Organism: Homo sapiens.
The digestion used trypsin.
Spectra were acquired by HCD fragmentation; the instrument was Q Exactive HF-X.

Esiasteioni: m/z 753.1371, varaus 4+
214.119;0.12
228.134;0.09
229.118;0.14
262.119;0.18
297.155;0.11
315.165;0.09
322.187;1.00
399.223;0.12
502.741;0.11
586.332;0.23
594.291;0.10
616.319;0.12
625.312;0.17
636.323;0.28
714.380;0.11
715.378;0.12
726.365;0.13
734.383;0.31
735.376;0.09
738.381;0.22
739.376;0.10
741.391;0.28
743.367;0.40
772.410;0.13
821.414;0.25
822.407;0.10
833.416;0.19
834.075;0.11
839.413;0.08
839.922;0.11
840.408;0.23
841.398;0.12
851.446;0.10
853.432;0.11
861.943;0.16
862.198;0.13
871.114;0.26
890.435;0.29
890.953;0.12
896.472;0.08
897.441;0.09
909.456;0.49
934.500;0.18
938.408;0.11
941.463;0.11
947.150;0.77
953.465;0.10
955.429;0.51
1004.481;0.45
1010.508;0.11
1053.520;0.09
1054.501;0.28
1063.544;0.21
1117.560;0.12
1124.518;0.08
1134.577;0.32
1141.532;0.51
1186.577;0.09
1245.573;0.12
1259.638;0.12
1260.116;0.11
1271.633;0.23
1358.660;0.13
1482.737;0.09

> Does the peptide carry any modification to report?
Negative.

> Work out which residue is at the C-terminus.
Arginine (R)

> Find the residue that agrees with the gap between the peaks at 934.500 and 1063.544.
The interval measures 129.044 and matches glutamate (E), residue mass 129.043.

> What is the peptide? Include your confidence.
1. AVIDLNNRWFNGQPIHAELSPVTDFR - very strong, 99%

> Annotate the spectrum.
228.134 [int LN], 229.118 [int ID], 262.119 [int FN], 322.187 [y(2)], 399.223 [b(4)], 636.323 [y(11)++], 734.383 [y(6)], 735.376 [y(25)++++], 741.391 [y(13)++], 821.414 [y(7)], 833.416 [y(21)+++], 871.114 [y(22)+++], 890.953 [y(16)++], 909.456 [y(23)+++], 934.500 [y(8)], 947.150 [y(24)+++], 1063.544 [y(9)], 1117.560 [y(10)-NH3], 1134.577 [y(10)], 1271.633 [y(11)]
Probably mixed in: SVREDGVFNISVDNTCSLFR, charge 3, m/z 753.37; its peaks: 625.312 [y(5)], 726.365 [y(6)], 743.367 [b(7)], 840.408 [y(7)], 890.435 [b(8)], 955.429 [y(8)], 1004.481 [b(9)], 1054.501 [y(9)], 1141.532 [y(10)]